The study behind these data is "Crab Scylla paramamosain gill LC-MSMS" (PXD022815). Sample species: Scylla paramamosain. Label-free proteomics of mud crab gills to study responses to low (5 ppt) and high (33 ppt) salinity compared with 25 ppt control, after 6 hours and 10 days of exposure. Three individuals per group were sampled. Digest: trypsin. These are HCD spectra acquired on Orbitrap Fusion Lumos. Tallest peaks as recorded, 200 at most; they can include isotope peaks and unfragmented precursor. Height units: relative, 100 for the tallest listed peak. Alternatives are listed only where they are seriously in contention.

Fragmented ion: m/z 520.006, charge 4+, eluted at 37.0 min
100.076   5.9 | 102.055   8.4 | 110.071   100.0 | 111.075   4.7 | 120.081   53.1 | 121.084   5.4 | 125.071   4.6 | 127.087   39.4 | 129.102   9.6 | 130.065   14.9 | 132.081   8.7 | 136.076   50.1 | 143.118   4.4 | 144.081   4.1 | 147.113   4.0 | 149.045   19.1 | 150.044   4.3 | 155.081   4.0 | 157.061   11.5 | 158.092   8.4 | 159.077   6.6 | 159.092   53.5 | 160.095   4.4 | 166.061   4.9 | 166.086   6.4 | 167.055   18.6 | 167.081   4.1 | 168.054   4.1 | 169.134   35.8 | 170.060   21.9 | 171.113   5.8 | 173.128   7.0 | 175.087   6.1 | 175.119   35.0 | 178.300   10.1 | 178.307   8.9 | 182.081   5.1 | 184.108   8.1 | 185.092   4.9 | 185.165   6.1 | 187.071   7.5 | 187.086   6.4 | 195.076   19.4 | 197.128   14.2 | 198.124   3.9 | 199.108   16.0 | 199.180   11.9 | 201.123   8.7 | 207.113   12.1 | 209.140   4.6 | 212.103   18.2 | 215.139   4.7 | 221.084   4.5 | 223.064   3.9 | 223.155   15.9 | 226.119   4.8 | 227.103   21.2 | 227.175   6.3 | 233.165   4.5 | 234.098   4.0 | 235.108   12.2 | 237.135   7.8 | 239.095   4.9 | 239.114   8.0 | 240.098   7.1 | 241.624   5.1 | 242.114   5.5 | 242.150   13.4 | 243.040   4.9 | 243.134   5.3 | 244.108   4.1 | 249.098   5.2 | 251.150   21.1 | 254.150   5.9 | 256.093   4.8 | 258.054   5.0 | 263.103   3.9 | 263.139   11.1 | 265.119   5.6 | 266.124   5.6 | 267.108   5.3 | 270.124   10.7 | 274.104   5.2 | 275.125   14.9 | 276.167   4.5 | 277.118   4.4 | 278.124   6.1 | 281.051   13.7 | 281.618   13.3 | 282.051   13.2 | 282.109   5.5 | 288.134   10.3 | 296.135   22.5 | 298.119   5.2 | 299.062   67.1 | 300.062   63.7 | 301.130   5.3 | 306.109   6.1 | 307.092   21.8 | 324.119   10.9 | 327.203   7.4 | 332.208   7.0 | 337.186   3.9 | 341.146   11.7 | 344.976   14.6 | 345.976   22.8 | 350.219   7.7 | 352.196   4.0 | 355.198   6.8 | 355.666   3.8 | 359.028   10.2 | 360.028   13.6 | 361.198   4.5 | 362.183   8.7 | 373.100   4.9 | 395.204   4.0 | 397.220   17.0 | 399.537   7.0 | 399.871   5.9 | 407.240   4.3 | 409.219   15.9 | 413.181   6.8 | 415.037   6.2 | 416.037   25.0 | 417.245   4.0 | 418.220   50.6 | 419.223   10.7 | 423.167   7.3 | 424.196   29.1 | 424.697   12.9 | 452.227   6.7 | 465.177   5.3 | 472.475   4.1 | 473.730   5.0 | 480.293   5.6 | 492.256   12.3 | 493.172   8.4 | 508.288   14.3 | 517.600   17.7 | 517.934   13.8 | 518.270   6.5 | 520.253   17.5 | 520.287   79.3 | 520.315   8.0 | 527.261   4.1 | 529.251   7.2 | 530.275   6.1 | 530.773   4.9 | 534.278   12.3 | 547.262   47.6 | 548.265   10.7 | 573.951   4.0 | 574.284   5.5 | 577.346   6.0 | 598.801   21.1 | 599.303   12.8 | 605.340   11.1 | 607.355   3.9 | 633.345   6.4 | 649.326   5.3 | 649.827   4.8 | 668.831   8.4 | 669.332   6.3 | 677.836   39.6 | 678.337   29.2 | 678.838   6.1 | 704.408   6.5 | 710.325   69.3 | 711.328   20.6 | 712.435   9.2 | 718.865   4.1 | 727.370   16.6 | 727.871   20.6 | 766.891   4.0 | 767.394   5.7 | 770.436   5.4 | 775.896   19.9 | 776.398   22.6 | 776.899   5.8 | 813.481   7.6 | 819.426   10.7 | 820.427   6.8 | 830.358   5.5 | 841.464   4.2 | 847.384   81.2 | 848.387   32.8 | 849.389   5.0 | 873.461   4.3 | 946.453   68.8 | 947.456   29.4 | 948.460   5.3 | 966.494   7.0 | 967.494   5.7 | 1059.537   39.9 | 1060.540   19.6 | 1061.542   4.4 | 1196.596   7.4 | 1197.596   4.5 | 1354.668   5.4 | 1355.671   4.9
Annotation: 175.119: y1 +R, 361.198: y2 +W, 418.220: y3 +G, 547.262: y4 +E, 710.325: y5 +Y, 355.666: y5(2+), 847.384: y6 +H, 424.196: y6(2+), 946.453: y7 +V, 473.730: y7(2+), 1059.537: y8 +L, 530.275: y8(2+), 1196.596: y9 +H, 598.801: y9(2+), 399.537: y9(3+), 649.326: y10(2+) +T, 1354.668: y11 +G, 677.836: y11(2+), 452.227: y11(3+), 727.370: y12(2+) +V, 775.896: y13(2+) +P, 517.600: y13(3+), 212.103: b2 +NP, 341.146: b3 +E, 158.092: y1-NH3, 529.251: y4-H2O, 830.358: y6-NH3, 668.831: y11-H2O(2+), 766.891: y13-H2O(2+), 195.076: b2-NH3, 324.119: b3-NH3, 184.108: a2, 159.077: GT internal, 169.134: PV-CO internal, 187.071: EG internal, 197.128: PV internal, 199.108: PE-CO internal, 209.140: VH-CO internal, 223.155: HL-CO internal, 227.103: PE internal, 237.135: VH internal, 239.114: TH internal, 244.108: GW internal, 251.150: HL internal, 254.150: PVG internal, 278.124: GTH-H2O internal, 296.135: GTH internal, 301.130: HY internal, 350.219: HLV internal, 352.196: THL internal, 355.198: PVGT internal, 395.204: VGTH internal, 409.219: GTHL internal, 413.181: PEW internal, 492.256: PVGTH internal, 605.340: PVGTHL internal, 102.055: imm. E, 110.071: imm. H, 136.076: imm. Y, 159.092: imm. W, 111.075: imm. H 13C, 160.095: imm. W 13C, 399.871: y9(3+) 13C, 419.223: y3 13C, 424.697: y6(2+) 13C, 517.934: y13(3+) 13C, 518.270: y13(3+) 13C2, 530.773: y8(2+) 13C, 548.265: y4 13C, 599.303: y9(2+) 13C, 649.827: y10(2+) 13C, 669.332: y11-H2O(2+) 13C, 678.337: y11(2+) 13C, 678.838: y11(2+) 13C2, 711.328: y5 13C, 727.871: y12(2+) 13C, 767.394: y13-H2O(2+) 13C, 776.398: y13(2+) 13C, 776.899: y13(2+) 13C2, 848.387: y6 13C, 849.389: y6 13C2, 947.456: y7 13C, 948.460: y7 13C2, 1060.540: y8 13C, 1061.542: y8 13C2, 1197.596: y9 13C, 1355.671: y11 13C
Rank 1: NPEWPVGTHLVHYEGWR
Assignment confidence: almost certain, 99%
Modified residues: none | Monoisotopic mass: 2075.9966 Da | Intensity explained: 56% | Stretches of unproven order: N1-P2